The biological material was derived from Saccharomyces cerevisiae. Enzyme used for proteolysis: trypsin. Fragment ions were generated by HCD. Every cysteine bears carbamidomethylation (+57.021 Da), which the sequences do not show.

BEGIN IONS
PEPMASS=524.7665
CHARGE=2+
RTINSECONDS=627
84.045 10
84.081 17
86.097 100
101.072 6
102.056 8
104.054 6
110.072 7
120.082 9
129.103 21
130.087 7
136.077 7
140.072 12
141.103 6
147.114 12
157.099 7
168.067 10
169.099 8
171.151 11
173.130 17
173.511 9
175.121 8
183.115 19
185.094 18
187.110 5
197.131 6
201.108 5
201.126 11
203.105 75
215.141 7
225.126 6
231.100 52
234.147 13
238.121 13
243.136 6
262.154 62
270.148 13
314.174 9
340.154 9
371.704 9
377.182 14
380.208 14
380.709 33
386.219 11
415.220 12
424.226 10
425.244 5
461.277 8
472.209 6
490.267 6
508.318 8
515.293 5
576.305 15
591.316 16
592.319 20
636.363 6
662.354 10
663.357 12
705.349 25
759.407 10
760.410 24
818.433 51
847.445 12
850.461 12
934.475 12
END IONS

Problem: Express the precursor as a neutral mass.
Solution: Applying (m/z − 1.00728) × 2 yields 1047.518 Da.

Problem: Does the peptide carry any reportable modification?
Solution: No modifications to list.

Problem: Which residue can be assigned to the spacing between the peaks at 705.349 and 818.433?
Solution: A difference of 113.084 is observed; it matches leucine or isoleucine (L/I), residue mass 113.084.

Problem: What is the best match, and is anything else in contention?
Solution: TELEDNLSK
Probability: 99%
Also possible: -

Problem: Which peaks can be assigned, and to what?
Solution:
84.045  immonium E-H2O
84.081  immonium K-NH3
86.097  immonium L/I
102.056  immonium E
129.103  y1-H2O+
130.087  y1-NH3+
147.114  y1+
203.105  a2+
231.100  b2+
234.147  y2+
461.277  y4+
472.209  int LEDN
576.305  y5+
705.349  y6+
818.433  y7+

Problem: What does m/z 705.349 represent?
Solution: The peak at m/z 705.349 is y6+: the last 6 residues (EDNLSK), charge 1+.

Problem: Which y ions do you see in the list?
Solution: y1, y2, y4, y5, y6 and y7.